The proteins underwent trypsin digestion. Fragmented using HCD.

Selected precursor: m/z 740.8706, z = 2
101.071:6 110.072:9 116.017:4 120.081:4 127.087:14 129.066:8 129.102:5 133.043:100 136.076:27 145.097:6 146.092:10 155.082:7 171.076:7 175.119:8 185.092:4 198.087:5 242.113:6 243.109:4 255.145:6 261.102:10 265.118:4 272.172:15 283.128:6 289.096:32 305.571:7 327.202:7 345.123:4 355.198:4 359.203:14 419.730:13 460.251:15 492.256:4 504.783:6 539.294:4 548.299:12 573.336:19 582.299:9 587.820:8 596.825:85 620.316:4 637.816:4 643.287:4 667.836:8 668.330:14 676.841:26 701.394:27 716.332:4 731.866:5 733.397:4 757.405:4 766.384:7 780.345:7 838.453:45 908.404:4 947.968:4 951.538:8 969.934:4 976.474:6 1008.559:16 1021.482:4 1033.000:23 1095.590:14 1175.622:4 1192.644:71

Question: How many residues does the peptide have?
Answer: 14 residues in total.

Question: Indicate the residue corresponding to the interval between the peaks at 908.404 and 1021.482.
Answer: The step is 113.078; leucine or isoleucine (L/I) has residue mass 113.084 and matches it.

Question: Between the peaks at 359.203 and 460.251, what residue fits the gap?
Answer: It works out to 101.048, which fits threonine (T) (residue mass 101.048).

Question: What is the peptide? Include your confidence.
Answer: GAC(+57.02)PSGLHQLTSPR, 0.99

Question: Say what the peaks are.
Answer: 175.119 y1, 272.172 y2, 359.203 y3, 460.251 y4, 573.336 y5, 701.394 y6, 838.453 y7, 419.730 y7²⁺, 951.538 y8, 1008.559 y9, 504.783 y9²⁺, 1095.590 y10, 548.299 y10²⁺, 1192.644 y11, 596.825 y11²⁺, 676.841 y12²⁺, 129.066 b2, 289.096 b3, 643.287 b7, 780.345 b8, 908.404 b9, 1021.482 b10, 255.145 y2-NH3, 539.294 y10-H2O²⁺, 1175.622 y11-NH3, 587.820 y11-H2O²⁺, 667.836 y12-H2O²⁺, 668.330 y12-NH3²⁺, 101.071 a2, 261.102 a3, 731.866 precursor-H2O²⁺, 185.092 int(PS), 242.113 int(PSG), 345.123 int(C(+57.02)PS), 355.198 int(PSGL), 492.256 int(PSGLH), 620.316 int(PSGLHQ), 110.072 imm. H, 133.043 imm. C(cam)

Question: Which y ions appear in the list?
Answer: y1, y2, y3, y4, y5, y6, y7, y8, y9, y10, y11 and y12.

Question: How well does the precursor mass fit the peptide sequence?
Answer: By calculation the m/z is 740.8699, which means an error of +0.9 ppm.